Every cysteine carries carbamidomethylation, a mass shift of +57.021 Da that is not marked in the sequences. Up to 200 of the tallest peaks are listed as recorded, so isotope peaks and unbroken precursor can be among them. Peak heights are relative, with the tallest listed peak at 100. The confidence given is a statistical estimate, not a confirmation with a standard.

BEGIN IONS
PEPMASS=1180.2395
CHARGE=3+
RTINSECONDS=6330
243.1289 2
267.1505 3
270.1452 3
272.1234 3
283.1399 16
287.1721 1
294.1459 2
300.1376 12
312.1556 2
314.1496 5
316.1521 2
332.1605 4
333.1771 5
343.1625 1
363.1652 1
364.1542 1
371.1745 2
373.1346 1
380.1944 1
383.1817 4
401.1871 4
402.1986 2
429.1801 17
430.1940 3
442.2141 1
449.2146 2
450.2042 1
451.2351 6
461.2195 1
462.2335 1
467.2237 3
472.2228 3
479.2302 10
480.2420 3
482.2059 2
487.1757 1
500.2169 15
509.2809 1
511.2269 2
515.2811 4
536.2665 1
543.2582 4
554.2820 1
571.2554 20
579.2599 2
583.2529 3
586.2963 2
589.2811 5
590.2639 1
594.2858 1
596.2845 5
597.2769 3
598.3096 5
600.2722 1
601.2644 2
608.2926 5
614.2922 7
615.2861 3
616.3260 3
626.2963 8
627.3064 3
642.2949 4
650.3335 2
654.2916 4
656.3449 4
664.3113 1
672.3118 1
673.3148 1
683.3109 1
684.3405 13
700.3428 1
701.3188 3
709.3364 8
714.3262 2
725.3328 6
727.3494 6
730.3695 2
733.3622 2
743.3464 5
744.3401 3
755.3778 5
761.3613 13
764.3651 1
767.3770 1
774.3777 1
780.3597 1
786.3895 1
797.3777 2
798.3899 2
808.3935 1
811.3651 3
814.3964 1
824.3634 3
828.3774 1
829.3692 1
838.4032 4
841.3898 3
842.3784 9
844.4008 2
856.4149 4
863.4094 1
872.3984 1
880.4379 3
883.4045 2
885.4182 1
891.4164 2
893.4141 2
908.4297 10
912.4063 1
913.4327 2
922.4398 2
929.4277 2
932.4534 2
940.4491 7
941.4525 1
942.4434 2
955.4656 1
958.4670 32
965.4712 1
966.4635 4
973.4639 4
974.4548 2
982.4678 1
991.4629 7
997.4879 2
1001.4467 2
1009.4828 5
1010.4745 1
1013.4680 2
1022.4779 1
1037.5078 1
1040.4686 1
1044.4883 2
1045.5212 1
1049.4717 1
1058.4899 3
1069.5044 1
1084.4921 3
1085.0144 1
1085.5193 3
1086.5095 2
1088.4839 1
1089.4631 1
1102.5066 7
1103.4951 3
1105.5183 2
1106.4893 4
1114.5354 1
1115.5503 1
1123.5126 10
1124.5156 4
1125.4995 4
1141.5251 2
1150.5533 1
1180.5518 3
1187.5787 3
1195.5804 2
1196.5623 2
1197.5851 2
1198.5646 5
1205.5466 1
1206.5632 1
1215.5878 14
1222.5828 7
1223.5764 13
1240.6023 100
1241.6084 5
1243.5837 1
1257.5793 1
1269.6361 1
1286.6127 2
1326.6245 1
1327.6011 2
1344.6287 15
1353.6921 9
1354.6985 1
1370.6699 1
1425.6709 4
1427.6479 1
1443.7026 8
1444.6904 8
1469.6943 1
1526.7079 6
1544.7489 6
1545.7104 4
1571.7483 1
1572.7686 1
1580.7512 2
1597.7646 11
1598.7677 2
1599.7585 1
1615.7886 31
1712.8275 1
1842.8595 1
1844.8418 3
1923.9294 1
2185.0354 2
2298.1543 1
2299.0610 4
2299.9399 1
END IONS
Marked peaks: 270.1452 b3-NH3, 272.1234 int(AEA), 283.1399 int(PGQ), 287.1721 b3, 300.1376 int(APM), 314.1496 int(PSF-H2O), 316.1521 y3-NH3, 332.1605 int(PSF), 333.1771 y3, 343.1625 int(AEAA), 363.1652 int(FTN), 371.1745 int(APMA), 373.1346 int(GGEE), 380.1944 int(PGQP), 401.1871 int(TAPM), 402.1986 b4, 429.1801 int(PMAE), 442.2141 int(FFF), 462.2335 y4-H2O, 467.2237 int(PGQPS), 479.2302 int(PSFF), 480.2420 y4, 500.2169 int(PMAEA), 515.2811 b5, 543.2582 int(FFFT), 571.2554 int(PMAEAA), 598.3096 b6-H2O, 608.2926 b12 2+, 614.2922 int(PGQPSF), 616.3260 b6, 626.2963 int(PSFFF), 664.3113 b13-NH3 2+, 727.3494 int(PSFFFT), 730.3695 b7, 764.3651 b15-NH3 2+, 774.3777 y6, 808.3935 b16 2+, 844.4008 b9, 913.4327 b18-H2O 2+, 922.4398 b18 2+, 940.4491 y8-H2O, 941.4525 y8-H2O isotope, 955.4656 b10-H2O, 958.4670 y8, 973.4639 b10, 1013.4680 b20-H2O 2+, 1022.4779 b20 2+, 1049.4717 b21-NH3 2+, 1069.5044 y9-NH3, 1084.4921 b11-H2O, 1085.0144 b22-NH3 2+, 1086.5095 y9, 1102.5066 b11, 1141.5251 b23-NH3 2+, 1197.5851 b12-H2O, 1198.5646 b24 2+, 1215.5878 b12, 1222.5828 y11-H2O, 1223.5764 y11-NH3, 1240.6023 y11, 1241.6084 y11 isotope, 1326.6245 b13-H2O, 1327.6011 b13-NH3, 1344.6287 b13, 1353.6921 y12, 1354.6985 y12 isotope, 1425.6709 b14-H2O, 1443.7026 b14, 1526.7079 b15-H2O, 1544.7489 b15, 1597.7646 b16-H2O, 1598.7677 b16-H2O isotope, 1599.7585 b16-H2O 2nd isotope, 1615.7886 b16, 1712.8275 b17, 1923.9294 y18
Interpretation: TGKDLTNGGEEIEVTAPMAEAALPGQPSFFFTNV [firm]
PTMs: none
Calculated mass: 3537.6974 Da
Mass error: -0.2 ppm
Cleavages seen: 24 of 33
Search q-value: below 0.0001
Stretches of unproven order: T1-K3, A19-E20, P27-S28, T32-V34

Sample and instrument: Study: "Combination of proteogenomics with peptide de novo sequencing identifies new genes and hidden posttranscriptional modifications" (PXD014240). Organism of origin: Sordaria macrospora. Experimental condition: strain: R19027 (wild type); genotype: wild type; genome: PRJNA391581; material: mycelium; time: 7 days; medium: BMM liquid medium; method: trypsin digestion, pH 8. Enzyme: trypsin.